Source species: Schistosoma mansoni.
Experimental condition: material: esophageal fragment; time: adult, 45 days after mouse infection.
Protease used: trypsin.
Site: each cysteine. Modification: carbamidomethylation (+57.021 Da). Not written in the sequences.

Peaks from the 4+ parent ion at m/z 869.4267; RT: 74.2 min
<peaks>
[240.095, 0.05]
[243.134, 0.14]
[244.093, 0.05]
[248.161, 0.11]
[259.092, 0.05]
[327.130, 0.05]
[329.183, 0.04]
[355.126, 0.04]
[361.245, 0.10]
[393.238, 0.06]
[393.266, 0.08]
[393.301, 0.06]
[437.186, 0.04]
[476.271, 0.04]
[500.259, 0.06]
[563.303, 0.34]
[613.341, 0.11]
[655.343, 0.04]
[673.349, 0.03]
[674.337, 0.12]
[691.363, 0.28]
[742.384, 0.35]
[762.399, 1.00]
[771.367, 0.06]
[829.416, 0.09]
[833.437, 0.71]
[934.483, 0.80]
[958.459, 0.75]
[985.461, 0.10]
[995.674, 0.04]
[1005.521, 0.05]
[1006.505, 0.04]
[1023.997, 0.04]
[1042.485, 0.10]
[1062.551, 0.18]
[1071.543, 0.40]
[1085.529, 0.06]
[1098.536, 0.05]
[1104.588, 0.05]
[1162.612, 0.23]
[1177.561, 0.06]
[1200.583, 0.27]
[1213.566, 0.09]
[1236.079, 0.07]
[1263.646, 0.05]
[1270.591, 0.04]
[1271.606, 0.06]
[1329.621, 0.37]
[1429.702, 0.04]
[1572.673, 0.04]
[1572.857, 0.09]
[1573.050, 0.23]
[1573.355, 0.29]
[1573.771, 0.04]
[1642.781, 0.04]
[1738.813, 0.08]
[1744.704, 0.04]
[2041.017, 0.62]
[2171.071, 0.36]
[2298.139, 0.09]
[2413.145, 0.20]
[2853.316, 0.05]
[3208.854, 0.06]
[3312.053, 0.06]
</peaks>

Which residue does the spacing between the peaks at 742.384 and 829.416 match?
The gap equals 87.032 and corresponds to serine (S), which has a residue mass of 87.032.

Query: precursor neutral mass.
Evaluating 4 × (m/z − 1.00728) gives 3473.678 Da.

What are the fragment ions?
243.13: int. LE
244.09: int. QD
248.16: y2
259.09: int. EE
361.25: y3
476.27: y4
500.26: b4
563.30: y5
613.34: b5
673.35: y6-H2O
674.34: y6-NH3
691.36: y6
742.38: b6
762.40: y7
829.42: b7
833.44: y8
934.48: y9
958.46: b8
1005.52: y10
1024.00: y19++
1062.55: y11
1071.54: b9
1085.53: b18++
1177.56: y12
1200.58: b10
1329.62: b11
1642.78: b14
2041.02: b17
2298.14: b19
2413.15: b20

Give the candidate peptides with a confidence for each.
1. SRQQLESELEEVVDRLEEQDGATAAQSDLTK | very strong, 99%

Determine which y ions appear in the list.
y2, y3, y4, y5, y6, y7, y8, y9, y10, y11, y12 and y19.

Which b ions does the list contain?
b4, b5, b6, b7, b8, b9, b10, b11, b14, b17, b18, b19 and b20.

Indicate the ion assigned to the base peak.
m/z 762.399 is identified as y7, representing the last 7 residues (AQSDLTK), charge 1+.